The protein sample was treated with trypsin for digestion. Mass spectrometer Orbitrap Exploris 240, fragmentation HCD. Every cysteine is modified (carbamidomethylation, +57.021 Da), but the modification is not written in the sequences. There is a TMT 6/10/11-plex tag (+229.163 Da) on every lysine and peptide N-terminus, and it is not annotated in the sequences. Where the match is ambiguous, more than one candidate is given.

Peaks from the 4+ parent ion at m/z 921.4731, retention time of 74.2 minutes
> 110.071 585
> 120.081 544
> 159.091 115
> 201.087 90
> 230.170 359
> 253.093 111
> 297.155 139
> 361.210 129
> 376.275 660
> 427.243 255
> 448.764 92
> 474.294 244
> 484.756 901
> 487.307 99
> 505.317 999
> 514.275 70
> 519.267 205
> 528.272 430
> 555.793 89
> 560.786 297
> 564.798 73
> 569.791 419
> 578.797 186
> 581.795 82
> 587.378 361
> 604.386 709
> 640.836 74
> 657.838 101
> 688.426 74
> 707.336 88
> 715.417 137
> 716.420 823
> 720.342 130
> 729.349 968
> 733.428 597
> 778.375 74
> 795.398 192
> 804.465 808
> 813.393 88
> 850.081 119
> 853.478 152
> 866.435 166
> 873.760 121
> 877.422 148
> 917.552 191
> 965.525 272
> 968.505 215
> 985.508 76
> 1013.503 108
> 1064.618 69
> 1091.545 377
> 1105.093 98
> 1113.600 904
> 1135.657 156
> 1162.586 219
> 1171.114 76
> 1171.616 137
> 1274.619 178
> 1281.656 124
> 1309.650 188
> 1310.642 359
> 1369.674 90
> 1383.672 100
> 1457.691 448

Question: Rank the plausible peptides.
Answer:
1) MLIEHDSTWDPAQPPRDLTDAFLAEVEK - very high

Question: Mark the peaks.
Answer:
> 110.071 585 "immonium H"
> 120.081 544 "immonium F"
> 159.091 115 "immonium W"
> 201.087 90 "int. AE"
> 230.170 359 "whole tag"
> 253.093 111 "int. HD"
> 297.155 139 "int. PAQ"
> 361.210 129 "b_1"
> 376.275 660 "y_1"
> 427.243 255 "b_5++"
> 448.764 92 "none"
> 474.294 244 "b_2"
> 484.756 901 "b_6++"
> 487.307 99 "y_2-H2O"
> 505.317 999 "y_2"
> 514.275 70 "none"
> 519.267 205 "b_7-H2O++"
> 528.272 430 "b_7++"
> 555.793 89 "none"
> 560.786 297 "none"
> 564.798 73 "none"
> 569.791 419 "b_8-H2O++"
> 578.797 186 "b_8++"
> 581.795 82 "none"
> 587.378 361 "b_3"
> 604.386 709 "y_3"
> 640.836 74 "none"
> 657.838 101 "none"
> 688.426 74 "a_4"
> 707.336 88 "none"
> 715.417 137 "y_4-H2O"
> 716.420 823 "b_4"
> 720.342 130 "b_10-H2O++"
> 729.349 968 "b_10++"
> 733.428 597 "y_4"
> 778.375 74 "none"
> 795.398 192 "none"
> 804.465 808 "y_5"
> 813.393 88 "b_12++"
> 850.081 119 "b_20+++"
> 853.478 152 "b_5"
> 866.435 166 "none"
> 873.760 121 "b_21+++"
> 877.422 148 "b_13++"
> 917.552 191 "y_6"
> 965.525 272 "y_15++"
> 968.505 215 "b_6"
> 985.508 76 "none"
> 1013.503 108 "none"
> 1064.618 69 "y_7"
> 1091.545 377 "none"
> 1105.093 98 "y_18-NH3++"
> 1113.600 904 "y_18++"
> 1135.657 156 "y_8"
> 1162.586 219 "none"
> 1171.114 76 "y_19++"
> 1171.616 137 "y_19++ isotope"
> 1274.619 178 "b_20++"
> 1281.656 124 "none"
> 1309.650 188 "none"
> 1310.642 359 "none"
> 1369.674 90 "none"
> 1383.672 100 "b_22++"
> 1457.691 448 "b_10"

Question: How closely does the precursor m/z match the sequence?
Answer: The computed m/z is 921.4761; the error is therefore -3.3 ppm.

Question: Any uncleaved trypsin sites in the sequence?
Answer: The enzyme failed to cut after R16, giving a count of 1.

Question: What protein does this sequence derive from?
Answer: Cytochrome P450 (Cyp2d26, A0A0R4IZY2), residues 257 to 284.